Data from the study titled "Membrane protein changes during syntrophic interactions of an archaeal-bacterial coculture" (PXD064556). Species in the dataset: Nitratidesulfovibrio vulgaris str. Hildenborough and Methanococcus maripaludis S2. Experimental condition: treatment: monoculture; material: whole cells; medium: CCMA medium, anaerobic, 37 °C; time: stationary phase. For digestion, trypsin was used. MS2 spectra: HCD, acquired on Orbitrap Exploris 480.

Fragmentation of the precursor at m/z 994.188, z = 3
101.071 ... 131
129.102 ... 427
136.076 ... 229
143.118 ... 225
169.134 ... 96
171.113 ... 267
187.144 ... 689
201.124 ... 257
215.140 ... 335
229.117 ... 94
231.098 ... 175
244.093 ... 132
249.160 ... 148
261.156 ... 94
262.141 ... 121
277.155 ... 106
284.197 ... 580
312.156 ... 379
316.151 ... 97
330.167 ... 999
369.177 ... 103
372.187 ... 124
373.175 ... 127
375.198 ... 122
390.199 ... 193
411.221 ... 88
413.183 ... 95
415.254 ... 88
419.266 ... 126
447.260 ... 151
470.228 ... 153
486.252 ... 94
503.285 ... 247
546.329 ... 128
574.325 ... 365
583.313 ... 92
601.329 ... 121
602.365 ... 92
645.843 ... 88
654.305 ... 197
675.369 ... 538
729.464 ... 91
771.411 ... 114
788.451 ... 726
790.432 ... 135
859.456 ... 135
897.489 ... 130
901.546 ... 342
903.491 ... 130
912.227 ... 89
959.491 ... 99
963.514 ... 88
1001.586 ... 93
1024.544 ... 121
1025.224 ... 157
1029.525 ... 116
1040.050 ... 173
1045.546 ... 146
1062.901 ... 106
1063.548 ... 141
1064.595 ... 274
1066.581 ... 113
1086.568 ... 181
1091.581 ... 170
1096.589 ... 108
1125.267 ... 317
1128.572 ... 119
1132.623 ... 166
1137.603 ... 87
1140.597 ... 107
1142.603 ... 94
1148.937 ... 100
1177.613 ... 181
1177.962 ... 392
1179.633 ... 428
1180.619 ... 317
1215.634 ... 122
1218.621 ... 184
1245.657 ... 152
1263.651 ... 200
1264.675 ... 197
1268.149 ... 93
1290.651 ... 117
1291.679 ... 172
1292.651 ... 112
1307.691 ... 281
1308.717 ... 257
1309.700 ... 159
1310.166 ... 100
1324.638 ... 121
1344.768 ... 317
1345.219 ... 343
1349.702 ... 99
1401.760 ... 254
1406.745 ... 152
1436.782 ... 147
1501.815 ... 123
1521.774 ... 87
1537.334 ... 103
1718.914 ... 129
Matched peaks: y2 (262.141) | y3 (390.199) | y4 (503.285) | y5 (574.325) | y6 (675.369) | y7 (788.451) | y8 (901.546) | y9 (1064.595) | y10 (1179.633) | y11 (1307.691) | y12 (1406.745) | y13 (1521.774) | y15^2+ (859.456) | b2 (171.113) | b3 (284.197) | b4 (447.260) | b5 (546.329) | b8 (903.491) | b10 (1132.623) | b11 (1263.651) | y1-18 (129.102) | y3-18 (372.187) | y3-17 (373.175) | y4-17 (486.252) | y7-17 (771.411) | y11-17 (1290.651) | y11-17^2+ (645.843) | b11-18 (1245.657) | a2 (143.118) | a4 (419.266) | internal PVD (312.156) | Q immonium (101.071) | Y immonium (136.076)
ID: GILYVDEIKTMPVDVQDYILTALQDK
Match probability: 90%
Calculated monoisotopic mass: 2979.5515 Da
Bond coverage: 19 of 25
Protein match: Archaeal Lon protease (lon, Q6LY07)
Species: Methanococcus maripaludis
Observed mass: 2979.542 Da
Probable second peptide in the scan: TLDISAVSNAQAIADEVEKILKVSEDDDTAVKIINGGK, 4+, precursor 993.28. Ions: b2 (215.140) | y3 (261.156) | b3 (330.167) | y4 (375.198) | y7 (729.464)